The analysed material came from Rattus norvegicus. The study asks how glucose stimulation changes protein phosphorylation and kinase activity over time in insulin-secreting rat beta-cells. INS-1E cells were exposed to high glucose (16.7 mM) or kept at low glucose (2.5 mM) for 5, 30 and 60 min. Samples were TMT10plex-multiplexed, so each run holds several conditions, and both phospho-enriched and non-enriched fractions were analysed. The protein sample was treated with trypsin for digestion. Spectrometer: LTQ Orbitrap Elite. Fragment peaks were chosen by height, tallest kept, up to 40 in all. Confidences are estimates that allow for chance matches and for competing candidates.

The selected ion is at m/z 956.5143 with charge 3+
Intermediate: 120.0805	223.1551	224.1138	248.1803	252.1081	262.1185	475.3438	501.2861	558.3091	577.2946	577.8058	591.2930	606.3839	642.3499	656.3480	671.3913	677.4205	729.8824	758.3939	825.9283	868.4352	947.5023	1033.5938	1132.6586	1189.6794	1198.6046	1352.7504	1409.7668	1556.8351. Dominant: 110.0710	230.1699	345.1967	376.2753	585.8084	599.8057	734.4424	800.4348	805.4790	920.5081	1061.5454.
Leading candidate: [+229.1629]-N[+0.9840]GVGLEFNHLFGYGVLDAGAMVK[+229.1629] 0.99
Modifications: a TMT 6/10/11-plex tag on the N-terminus, deamidation on N1 and a TMT 6/10/11-plex tag on K23; Calculated mass: 2866.5093 Da; Error: +4.1 ppm; Matched intensity: 90%; Bond coverage: 21 of 22; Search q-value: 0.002; Protein's organism: Rattus norvegicus
Marked peaks:
Imm-H	110.07
Imm-F	120.08
int(NH-CO)	224.11
intact tag	230.17
int(NH)	252.11
int(FN)	262.12
b1	345.20
y1	376.28
y2	475.34
b3	501.29
b4	558.31
b9-NH3++	591.29
b9++	599.81
y3	606.38
b10++	656.35
b5	671.39
y4	677.42
b11++	729.88
y5	734.44
b12++	758.39
b6	800.43
y6	805.48
b14++	868.44
y7	920.51
b7	947.50
y8	1033.59
b8	1061.55
y9	1132.66
y10	1189.68
b9	1198.60
y11	1352.75
y12	1409.77
y13	1556.84